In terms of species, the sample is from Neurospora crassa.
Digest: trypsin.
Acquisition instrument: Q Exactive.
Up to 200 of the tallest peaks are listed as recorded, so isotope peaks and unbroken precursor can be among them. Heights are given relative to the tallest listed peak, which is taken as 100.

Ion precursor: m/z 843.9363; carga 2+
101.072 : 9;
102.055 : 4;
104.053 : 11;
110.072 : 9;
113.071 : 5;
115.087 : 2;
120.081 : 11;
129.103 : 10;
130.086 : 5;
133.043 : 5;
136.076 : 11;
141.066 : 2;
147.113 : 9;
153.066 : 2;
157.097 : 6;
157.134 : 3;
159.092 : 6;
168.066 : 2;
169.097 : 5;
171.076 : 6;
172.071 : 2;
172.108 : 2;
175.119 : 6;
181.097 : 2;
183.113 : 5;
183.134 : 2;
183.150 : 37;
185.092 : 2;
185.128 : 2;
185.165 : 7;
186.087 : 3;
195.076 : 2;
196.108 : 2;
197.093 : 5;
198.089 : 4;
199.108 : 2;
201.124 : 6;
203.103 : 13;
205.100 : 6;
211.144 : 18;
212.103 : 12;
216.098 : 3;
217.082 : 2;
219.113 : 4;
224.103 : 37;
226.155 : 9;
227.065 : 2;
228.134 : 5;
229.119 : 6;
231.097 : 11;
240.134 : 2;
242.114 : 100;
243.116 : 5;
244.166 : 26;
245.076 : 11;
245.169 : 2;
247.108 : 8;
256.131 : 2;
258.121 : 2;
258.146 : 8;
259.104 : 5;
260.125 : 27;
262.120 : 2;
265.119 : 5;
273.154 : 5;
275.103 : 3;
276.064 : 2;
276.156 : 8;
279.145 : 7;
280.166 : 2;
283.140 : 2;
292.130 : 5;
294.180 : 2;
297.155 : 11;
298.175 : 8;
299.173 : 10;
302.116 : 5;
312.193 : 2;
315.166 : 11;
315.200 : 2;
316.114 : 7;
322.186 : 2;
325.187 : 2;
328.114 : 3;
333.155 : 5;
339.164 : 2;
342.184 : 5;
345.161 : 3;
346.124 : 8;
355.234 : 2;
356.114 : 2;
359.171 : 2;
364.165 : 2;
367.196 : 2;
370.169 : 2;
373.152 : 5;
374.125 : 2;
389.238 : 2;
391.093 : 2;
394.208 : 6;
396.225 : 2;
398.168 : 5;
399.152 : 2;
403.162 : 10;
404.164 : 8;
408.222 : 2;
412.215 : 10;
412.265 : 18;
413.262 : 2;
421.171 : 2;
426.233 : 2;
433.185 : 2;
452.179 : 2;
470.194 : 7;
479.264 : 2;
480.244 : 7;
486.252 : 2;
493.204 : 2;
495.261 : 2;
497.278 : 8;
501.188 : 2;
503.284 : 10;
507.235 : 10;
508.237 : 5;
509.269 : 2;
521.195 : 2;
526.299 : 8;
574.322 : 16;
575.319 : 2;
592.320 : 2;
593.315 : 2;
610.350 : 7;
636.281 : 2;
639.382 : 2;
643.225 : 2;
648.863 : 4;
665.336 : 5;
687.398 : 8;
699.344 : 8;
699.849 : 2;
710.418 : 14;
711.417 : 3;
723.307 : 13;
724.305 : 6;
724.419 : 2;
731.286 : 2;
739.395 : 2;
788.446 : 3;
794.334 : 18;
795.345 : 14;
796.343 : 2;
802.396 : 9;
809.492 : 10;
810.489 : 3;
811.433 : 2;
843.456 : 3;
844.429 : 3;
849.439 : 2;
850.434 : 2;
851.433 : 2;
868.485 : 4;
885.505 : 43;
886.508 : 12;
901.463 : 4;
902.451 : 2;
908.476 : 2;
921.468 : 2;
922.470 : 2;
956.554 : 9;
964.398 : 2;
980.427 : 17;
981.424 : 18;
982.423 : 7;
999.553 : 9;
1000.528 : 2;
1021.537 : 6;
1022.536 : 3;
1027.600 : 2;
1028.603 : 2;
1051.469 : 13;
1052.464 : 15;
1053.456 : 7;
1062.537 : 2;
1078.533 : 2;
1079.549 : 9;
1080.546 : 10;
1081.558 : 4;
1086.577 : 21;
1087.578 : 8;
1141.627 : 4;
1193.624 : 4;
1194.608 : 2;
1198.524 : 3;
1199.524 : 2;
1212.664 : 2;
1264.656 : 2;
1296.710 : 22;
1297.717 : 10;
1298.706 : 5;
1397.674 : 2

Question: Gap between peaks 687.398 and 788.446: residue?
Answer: The gap amounts to 101.048; the matching residue is threonine (T) at residue mass 101.048.

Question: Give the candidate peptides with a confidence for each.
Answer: ASTMPISNPTLANIEK
Confidence: confident

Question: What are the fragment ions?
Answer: 102.055 (immonium E); 104.053 (immonium M); 129.103 (y1-H2O); 130.086 (y1-NH3); 141.066 (b2-H2O); 147.113 (y1); 242.114 (b3-H2O); 243.116 (b3-H2O M+1); 258.146 (y2-H2O); 260.125 (b3); 276.156 (y2); 280.166 (int PIS-H2O); 294.180 (int PTL-H2O); 297.155 (int ISN-H2O); 298.175 (int PIS); 299.173 (int LAN); 312.193 (int PTL); 315.166 (int ISN); 342.184 (int MPI); 373.152 (b4-H2O); 389.238 (y3); 426.233 (int NPTL); 486.252 (y4-NH3); 503.284 (y4); 509.269 (int PISNP); 574.322 (y5); 648.863 (y12^2); 687.398 (y6); 788.446 (y7); 868.485 (y8-NH3); 885.505 (y8); 886.508 (y8 M+1); 999.553 (y9); 1086.577 (y10); 1087.578 (y10 M+1); 1296.710 (y12); 1297.717 (y12 M+1)

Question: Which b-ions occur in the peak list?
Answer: b3.

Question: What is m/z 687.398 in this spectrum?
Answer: At m/z 687.398 the ion is y6, which denotes the last 6 residues (LANIEK), charge 1+.

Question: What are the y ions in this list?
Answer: y1, y2, y3, y4, y5, y6, y7, y8, y9, y10 and y12.